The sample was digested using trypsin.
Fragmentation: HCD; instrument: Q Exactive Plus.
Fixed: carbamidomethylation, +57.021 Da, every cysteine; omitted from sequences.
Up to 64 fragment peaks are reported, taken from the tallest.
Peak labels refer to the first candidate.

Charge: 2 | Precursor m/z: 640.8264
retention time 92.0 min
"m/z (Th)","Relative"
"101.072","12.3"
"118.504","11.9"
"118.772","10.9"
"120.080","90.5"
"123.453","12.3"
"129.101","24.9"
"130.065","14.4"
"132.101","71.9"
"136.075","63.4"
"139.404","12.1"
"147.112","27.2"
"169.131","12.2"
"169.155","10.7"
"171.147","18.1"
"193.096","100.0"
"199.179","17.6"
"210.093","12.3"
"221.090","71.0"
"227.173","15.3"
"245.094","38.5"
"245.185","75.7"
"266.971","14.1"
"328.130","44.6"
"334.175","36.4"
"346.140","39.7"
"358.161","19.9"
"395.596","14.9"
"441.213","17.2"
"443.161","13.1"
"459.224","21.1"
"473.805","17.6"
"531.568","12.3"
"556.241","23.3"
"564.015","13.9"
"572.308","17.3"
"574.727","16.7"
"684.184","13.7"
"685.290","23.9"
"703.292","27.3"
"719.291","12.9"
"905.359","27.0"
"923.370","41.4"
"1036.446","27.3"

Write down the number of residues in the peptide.
Length: 11 residues.

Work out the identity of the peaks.
132.101 y1 +L; 245.185 y2 +L; 221.090 b2 +GY; 334.175 b3 +I; 923.370 b8; 1036.446 b9 +L; 227.173 y2-H2O; 905.359 b8-H2O; 193.096 a2; 245.094 internal PM[Oxidation]; 328.130 internal PM[Oxidation]T-H2O; 346.140 internal PM[Oxidation]T; 358.161 internal IED; 459.224 internal PM[Oxidation]TL; 572.308 internal PM[Oxidation]TLL; 136.075 immonium Y

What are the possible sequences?
GYIEDPM[Oxidation]TLLL
Estimated probability: 0.99
Alternatives: none

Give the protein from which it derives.
Acetyltransferase component of pyruvate dehydrogenase complex (AXG93_3822s1260, A0A176WJT1), residues 727 to 737; it is shared, with other genes numbering 1.

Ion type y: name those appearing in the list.
y1 and y2.

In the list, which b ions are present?
b2, b3, b8 and b9.

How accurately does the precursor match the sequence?
The calculated m/z is 640.8258, so the error is +1.0 ppm.